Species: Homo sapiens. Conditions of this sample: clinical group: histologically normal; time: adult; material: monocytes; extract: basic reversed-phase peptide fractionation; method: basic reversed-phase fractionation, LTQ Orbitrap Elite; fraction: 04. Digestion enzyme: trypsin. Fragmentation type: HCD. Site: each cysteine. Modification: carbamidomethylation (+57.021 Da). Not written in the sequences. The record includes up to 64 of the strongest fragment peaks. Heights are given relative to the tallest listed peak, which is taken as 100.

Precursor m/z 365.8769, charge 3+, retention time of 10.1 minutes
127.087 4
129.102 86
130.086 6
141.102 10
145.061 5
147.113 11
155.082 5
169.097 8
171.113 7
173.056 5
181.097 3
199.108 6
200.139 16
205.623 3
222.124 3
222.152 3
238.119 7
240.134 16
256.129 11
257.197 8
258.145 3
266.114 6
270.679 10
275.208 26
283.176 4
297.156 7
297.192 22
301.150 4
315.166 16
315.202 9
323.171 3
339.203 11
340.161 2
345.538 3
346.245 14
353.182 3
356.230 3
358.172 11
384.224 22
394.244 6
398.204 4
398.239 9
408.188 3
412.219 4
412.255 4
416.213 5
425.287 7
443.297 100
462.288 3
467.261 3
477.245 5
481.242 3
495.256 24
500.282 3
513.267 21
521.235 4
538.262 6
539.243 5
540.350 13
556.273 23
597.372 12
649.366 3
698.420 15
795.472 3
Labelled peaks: 127.087 GP-CO internal, 129.102 y1-H2O, 130.086 y1-NH3, 141.102 PA-CO internal, 145.061 a1, 147.113 y1, 155.082 GP internal, 169.097 PA internal, 171.113 PT-CO internal, 173.056 b1, 181.097 PT-H2O internal, 199.108 PT internal, 200.139 AK internal, 222.152 y4²⁺, 238.119 PTG-H2O internal, 256.129 PTG internal, 257.197 y2-H2O, 270.679 y5²⁺, 275.208 y2, 297.192 PAK internal, 301.150 b2, 323.171 GPPA internal, 346.245 y3, 353.182 PTGP internal, 384.224 KPTG internal, 394.244 PPAK internal, 398.204 b3, 398.239 y8²⁺, 425.287 y4-H2O, 443.297 y4, 462.288 y9²⁺, 481.242 b4-H2O, 538.262 b5-H2O, 539.243 b5-NH3, 540.350 y5, 556.273 b5, 597.372 y6, 698.420 y7, 795.472 y8
Match: (carb)-EKPTGPPAKK
Match confidence: very strong
Modifications: carbamylation on the N-terminus | Protein's organism: Homo sapiens | Observed mass: 1094.609 Da | Order not fixed by the main ion series: none